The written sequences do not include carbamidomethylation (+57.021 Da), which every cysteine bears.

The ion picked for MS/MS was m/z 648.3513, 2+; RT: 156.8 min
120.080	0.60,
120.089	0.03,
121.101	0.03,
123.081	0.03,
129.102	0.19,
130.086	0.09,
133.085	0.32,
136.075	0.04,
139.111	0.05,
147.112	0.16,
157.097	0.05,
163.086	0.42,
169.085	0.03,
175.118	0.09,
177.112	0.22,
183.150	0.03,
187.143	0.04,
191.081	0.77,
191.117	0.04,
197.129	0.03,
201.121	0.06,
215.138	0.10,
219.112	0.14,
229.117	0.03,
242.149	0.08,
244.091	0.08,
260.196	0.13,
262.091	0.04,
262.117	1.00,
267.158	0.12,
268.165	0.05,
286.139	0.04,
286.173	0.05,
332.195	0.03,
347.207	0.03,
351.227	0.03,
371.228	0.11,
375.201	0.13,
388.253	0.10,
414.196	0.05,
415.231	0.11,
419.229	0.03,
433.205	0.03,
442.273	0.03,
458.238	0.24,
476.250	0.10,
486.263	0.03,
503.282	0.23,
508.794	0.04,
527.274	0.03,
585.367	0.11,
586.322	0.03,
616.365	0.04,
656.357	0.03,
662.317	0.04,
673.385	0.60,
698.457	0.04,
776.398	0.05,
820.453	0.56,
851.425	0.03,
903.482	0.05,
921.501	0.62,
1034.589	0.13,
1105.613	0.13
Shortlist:
#1 [+43.0058]-FALTFGLDQIK (confidence 50%)
#2 [+43.0058]-FALTFGLDQLK (confidence 50%)
Leucine and isoleucine cannot be told apart here.
Observed mass: 1294.688 Da
Explained peaks (best match): imm(F) at 120.080 | y1-H2O at 129.102 | y1-NH3 at 130.086 | y1 at 147.112 | a1 at 163.086 | int LT-CO at 187.143 | b1 at 191.081 | int LT-H2O at 197.129 | int LD-CO at 201.121 | int LT at 215.138 | int LD at 229.117 | int QI at 242.149 | int DQ at 244.091 | y2 at 260.196 | b2 at 262.117 | int ALT-H2O at 268.165 | int GLD at 286.139 | int ALT at 286.173 | a3 at 347.207 | y3-NH3 at 371.228 | b3 at 375.201 | y3 at 388.253 | int GLDQ at 414.196 | int LTFG at 419.229 | int FGLD at 433.205 | b4-H2O at 458.238 | b4 at 476.250 | y4 at 503.282 | y9-H2O++ at 508.794 | y5 at 616.365 | y6-NH3 at 656.357 | y6 at 673.385 | y7 at 820.453 | y8-H2O at 903.482 | y8 at 921.501 | y9 at 1034.589 | y10 at 1105.613

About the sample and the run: The origin of the sample is Homo sapiens. Sample conditions: run type: fraction series; strain: HEK293; material: cells; dose: 1 mg peptide; fraction: 01. Cleavage enzyme: trypsin. Fragmentation used: HCD.